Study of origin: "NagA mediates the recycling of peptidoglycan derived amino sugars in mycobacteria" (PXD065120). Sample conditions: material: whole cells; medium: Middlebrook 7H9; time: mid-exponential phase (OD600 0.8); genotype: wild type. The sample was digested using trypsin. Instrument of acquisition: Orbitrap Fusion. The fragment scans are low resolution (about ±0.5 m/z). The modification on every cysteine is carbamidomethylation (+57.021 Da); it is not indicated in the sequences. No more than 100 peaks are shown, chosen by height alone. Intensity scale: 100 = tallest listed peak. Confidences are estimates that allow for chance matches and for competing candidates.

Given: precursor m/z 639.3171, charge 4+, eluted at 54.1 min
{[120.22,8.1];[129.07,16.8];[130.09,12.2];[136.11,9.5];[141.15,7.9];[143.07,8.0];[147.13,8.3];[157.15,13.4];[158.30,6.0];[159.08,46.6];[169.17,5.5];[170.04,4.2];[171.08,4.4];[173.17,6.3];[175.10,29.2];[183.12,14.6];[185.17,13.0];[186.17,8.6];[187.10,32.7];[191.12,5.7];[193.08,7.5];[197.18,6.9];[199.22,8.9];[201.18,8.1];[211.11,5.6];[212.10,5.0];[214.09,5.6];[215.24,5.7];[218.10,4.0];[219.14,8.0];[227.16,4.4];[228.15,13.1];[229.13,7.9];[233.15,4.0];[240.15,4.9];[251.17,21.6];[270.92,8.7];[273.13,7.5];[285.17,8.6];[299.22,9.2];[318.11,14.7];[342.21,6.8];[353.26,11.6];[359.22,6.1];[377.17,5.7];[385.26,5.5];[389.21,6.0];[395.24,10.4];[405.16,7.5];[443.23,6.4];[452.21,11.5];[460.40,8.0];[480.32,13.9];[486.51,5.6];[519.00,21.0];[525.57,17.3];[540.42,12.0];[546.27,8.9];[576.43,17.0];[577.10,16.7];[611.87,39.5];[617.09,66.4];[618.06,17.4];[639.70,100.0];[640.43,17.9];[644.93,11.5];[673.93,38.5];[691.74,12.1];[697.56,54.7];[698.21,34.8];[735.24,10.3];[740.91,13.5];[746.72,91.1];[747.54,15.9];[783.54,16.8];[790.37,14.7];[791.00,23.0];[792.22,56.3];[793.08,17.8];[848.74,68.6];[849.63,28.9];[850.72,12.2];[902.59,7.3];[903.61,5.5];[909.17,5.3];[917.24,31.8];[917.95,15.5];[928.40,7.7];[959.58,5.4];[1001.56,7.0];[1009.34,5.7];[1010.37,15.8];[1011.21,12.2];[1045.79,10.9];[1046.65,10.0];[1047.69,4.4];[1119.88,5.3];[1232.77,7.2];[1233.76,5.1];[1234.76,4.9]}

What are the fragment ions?
120.22 immonium F
157.15 y1-H2O
159.08 a2
169.17 b2-H2O
175.10 y1
187.10 b2
299.22 y5²⁺
318.11 b3
342.21 y3-NH3
359.22 y3
443.23 y4-NH3
460.40 y4
519.00 y9²⁺
576.43 y10²⁺
611.87 y16³⁺
673.93 y18³⁺
697.56 y19³⁺
735.24 y13²⁺
746.72 y20³⁺
790.37 y21³⁺
792.22 y14²⁺
848.74 y15²⁺
917.24 y16²⁺
1010.37 y18²⁺
1045.79 y19²⁺

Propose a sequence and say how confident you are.
1) DAMFAGEHINTSEDRAVLHTALR, near certain

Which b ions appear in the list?
b2 and b3.

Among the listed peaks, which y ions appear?
y1, y3, y4, y5, y9, y10, y13, y14, y15, y16, y18, y19, y20 and y21.

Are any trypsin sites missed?
Missed after R15; count 1.